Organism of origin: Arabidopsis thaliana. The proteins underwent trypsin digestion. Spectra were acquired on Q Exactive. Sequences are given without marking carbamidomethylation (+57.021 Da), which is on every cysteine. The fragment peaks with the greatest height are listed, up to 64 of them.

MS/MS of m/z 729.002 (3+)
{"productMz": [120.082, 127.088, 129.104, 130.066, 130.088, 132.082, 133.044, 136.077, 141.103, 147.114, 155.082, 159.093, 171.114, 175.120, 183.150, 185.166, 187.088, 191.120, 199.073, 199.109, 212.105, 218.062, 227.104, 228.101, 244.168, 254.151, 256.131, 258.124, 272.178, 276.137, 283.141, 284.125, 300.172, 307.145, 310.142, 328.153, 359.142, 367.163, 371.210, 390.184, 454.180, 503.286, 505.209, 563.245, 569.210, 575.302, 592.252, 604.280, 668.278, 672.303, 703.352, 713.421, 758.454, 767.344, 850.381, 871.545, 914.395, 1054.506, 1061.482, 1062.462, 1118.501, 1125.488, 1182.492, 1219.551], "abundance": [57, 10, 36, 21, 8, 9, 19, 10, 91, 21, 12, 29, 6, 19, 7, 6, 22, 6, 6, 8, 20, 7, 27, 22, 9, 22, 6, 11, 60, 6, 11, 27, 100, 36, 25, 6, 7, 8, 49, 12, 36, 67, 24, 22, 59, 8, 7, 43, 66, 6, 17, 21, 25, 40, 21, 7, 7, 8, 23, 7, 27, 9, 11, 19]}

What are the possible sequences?
IWAFGPETTGPNM[Oxidation]VVDM[Oxidation]CK
Reliability: 99%

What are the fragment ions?
300.172 b2 | 668.278 y5 | 272.178 a2 | 569.210 y4 | 120.082 imm(F) | 371.210 b3 | 604.280 y5-CH4SO | 767.344 y6 | 129.104 y1-H2O | 454.180 y3 | 307.145 y2 | 159.093 imm(W) | 227.104 int(PE) | 284.125 int(GPE) | 1118.501 y10-CH4SO | 310.142 int(PET-H2O) | 505.209 y4-CH4SO | 1061.482 y9-CH4SO | 563.245 y9++ | 850.381 y7-CH4SO | 147.114 y1 | 212.105 int(PN) | 133.044 imm(C(cam)) | 1219.551 y11-CH4SO | 703.352 y6-CH4SO | 155.082 int(GP) | 390.184 y3-CH4SO | 258.124 int(WA) | 1182.492 y10 | 127.088 int(GP-CO) | 1125.488 y9 | 575.302 b5 | 130.088 y1-NH3 | 199.109 int(PE-CO) | 914.395 y7 | 359.142 int(PNM[Oxidation]) | 328.153 int(PET) | 672.303 int(PNM[Oxidation]VVD) | 256.131 int(TGP) | 276.137 int(AFG)

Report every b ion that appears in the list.
b2, b3 and b5.

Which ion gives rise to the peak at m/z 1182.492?
Peak m/z 1182.492 -> y10: the last 10 residues (GPNMVVDMCK), charge 1+.

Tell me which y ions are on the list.
y1, y2, y3, y4, y5, y6, y7, y9 and y10.